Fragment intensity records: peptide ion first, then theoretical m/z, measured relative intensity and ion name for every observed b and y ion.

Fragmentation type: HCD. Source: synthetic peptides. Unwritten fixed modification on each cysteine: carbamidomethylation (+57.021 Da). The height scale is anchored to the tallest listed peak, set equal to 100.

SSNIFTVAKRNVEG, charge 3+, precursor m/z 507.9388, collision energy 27
175.071 23 b_2
289.114 7 b_3
387.217 4 y_7²⁺
402.198 3 b_4
436.751 3 y_8²⁺
487.275 20 y_9²⁺
560.809 83 y_10²⁺
574.294 4 y_5
617.351 39 y_11²⁺
674.373 100 y_12²⁺
702.389 8 y_6
717.889 30 y_13²⁺
723.889 7 b_13²⁺
773.426 8 y_7
872.495 5 y_8
973.543 5 y_9
1120.611 4 y_10

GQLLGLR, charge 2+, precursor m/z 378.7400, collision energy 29
175.119 20 y_1
186.087 72 b_2
229.658 3 y_4²⁺
288.203 2 y_2
299.171 13 b_3
345.224 54 y_3
458.309 74 y_4
571.393 100 y_5

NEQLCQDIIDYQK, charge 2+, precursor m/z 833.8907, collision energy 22
147.113 15 y_1
244.093 28 b_2
275.171 23 y_2
372.151 81 b_3
438.235 32 y_3
485.235 53 b_4
511.761 1 y_8²⁺
553.262 86 y_4
591.777 8 y_9²⁺
645.266 14 b_5
648.319 4 y_10²⁺
666.346 50 y_5
712.348 54 y_11²⁺
773.325 8 b_6
776.869 9 y_12²⁺
779.430 17 y_6
888.352 10 b_7
894.457 35 y_7
1001.436 20 b_8
1022.515 37 y_8
1114.520 20 b_9
1182.546 100 y_9
1229.547 10 b_10
1295.630 61 y_10
1392.610 5 b_11
1423.689 15 y_11
1520.669 4 b_12